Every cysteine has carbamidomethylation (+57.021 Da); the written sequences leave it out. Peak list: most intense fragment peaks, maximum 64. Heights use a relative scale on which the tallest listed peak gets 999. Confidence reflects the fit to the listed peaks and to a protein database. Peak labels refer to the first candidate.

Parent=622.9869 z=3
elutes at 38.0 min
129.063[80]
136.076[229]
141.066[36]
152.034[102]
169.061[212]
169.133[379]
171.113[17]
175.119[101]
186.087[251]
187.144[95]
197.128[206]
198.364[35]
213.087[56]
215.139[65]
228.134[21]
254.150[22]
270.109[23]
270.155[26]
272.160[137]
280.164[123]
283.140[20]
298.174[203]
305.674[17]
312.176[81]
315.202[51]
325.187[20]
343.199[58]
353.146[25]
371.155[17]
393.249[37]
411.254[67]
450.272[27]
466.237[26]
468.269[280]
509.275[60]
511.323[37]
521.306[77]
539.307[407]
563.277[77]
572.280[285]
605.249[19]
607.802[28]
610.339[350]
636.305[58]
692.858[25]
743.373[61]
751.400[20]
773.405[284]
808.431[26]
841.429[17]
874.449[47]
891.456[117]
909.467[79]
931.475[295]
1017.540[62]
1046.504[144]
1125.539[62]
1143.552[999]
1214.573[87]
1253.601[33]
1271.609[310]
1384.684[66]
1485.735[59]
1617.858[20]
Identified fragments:
y1 +R 175.12
y2 +H 312.18
y3 +V 411.25
y4 +G 468.27
y5 +A 539.31
y5(2+) 270.16
y6 +A 610.34
y6(2+) 305.67
y7 +Y 773.41
y8 +T 874.45
y9 +G 931.48
y9(2+) 466.24
y10 +D 1046.50
y11 +P 1143.55
y11(2+) 572.28
y12 +A 1214.57
y12(2+) 607.80
y13 +G 1271.61
y13(2+) 636.31
y14 +L 1384.68
y14(2+) 692.86
y15 +T 1485.74
y15(2+) 743.37
y17(2+) +PV 841.43
b2 +GQ 186.09
b3 +P 283.14
y11-18 1125.54
y11-18(2+) 563.28
y13-18 1253.60
b2-17 169.06
int PV-28 169.13
int LG 171.11
int TL-28 187.14
int PV 197.13
int PD 213.09
int TL 215.14
int AGV 228.13
int TLG-18 254.15
int PDG 270.11
int TLG 272.16
int PVT-18 280.16
int PVT 298.17
int QPV 325.19
int TLGA 343.20
int PDGT 371.16
Y immonium 136.08
Match: GQPVTLGAPDGTYAAGVHR
How sure: very high
Mods: none | Molecular formula: C81H127N25O26 | Calculated mass: 1865.9384 Da | Error: +0.2 ppm | From protein: NRD1 protein (SMACR_02402, A0A8S8ZH11) | Residues: 90-108

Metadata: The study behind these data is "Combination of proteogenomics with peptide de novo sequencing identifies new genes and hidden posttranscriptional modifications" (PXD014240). The sample was taken from Sordaria macrospora. Recorded for this sample: strain: R19027 (wild type); genotype: wild type; genome: PRJNA391581; material: mycelium; time: 7 days; medium: BMM liquid medium; method: trypsin digestion, pH 8. Protease for the digest: trypsin.